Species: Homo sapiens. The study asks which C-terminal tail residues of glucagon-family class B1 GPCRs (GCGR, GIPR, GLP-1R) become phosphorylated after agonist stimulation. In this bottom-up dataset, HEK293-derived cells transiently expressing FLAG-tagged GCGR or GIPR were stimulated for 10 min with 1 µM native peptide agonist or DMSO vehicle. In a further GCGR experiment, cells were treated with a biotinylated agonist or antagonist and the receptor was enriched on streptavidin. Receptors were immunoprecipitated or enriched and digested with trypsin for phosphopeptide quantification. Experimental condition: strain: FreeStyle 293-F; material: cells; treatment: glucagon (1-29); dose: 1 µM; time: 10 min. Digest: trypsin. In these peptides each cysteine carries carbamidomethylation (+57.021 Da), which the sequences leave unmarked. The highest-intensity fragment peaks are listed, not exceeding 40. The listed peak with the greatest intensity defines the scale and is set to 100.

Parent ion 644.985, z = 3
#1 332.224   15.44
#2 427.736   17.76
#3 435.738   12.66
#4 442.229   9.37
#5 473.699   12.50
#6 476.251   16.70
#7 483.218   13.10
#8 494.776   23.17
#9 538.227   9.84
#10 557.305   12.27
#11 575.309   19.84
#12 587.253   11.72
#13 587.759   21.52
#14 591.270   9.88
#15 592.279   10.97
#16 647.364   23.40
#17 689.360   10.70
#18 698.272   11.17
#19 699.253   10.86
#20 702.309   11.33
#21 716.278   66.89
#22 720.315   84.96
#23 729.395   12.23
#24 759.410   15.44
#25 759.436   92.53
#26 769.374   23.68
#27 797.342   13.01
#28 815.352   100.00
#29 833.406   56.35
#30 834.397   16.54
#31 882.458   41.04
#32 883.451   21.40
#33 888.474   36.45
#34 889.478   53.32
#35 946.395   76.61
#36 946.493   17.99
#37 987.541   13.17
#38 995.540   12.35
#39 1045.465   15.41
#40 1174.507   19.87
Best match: EERGDEVMVELAENGKK 99%
Chemical formula: C79H133N23O31S
Bond coverage: 8 of 16
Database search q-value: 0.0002
From protein: Myosin-10 (MYH10, P35580)
Position in protein: 52-68
Peaks accounted for: y3 332.22 | y5 575.31 | y7 759.44 | y8 888.47 | y9 987.54 | b5 587.25 | b6 716.28 | b7 815.35 | b8 946.40 | b8²⁺ 473.70 | b9 1045.47 | b10 1174.51 | b10²⁺ 587.76 | y5-H2O 557.31 | y8-H2O²⁺ 435.74 | b6-H2O 698.27 | b6-NH3 699.25 | b7-H2O 797.34